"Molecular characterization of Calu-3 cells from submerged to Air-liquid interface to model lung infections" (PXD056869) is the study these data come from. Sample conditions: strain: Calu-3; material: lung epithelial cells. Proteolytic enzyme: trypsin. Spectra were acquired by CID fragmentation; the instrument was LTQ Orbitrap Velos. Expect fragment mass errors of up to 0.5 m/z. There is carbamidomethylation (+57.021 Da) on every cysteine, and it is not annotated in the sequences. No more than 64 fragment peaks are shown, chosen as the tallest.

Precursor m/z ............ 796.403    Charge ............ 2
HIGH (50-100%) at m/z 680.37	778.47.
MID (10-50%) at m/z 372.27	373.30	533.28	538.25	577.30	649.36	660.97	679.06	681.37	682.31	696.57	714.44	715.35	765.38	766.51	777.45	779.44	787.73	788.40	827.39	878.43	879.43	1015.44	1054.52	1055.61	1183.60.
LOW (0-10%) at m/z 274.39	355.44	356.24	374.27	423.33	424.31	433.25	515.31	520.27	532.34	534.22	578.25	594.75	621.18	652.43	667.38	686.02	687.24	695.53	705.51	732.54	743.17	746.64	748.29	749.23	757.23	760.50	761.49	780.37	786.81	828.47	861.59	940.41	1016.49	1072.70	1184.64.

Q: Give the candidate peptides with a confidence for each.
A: AEAHENIIHGSGATGK - confident

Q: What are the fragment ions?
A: [(433.25, "y5"), (520.27, "y6"), (577.30, "y7"), (714.44, "y8"), (827.39, "y9"), (940.41, "y10"), (1183.60, "y12"), (660.97, "y13(2+)"), (696.57, "y14(2+)"), (538.25, "b5"), (765.38, "b7"), (878.43, "b8"), (1015.44, "b9"), (748.29, "b7-NH3"), (1054.52, "y11 or b10-H2O"), (787.73, "prec-H2O(2+)"), (578.25, "y7 M+1"), (715.35, "y8 M+1"), (766.51, "b7 M+1"), (828.47, "y9 M+1"), (1016.49, "b9 M+1"), (1184.64, "y12 M+1")]

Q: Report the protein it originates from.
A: Quinone oxidoreductase (CRYZ, Q08257), residues 309 to 324.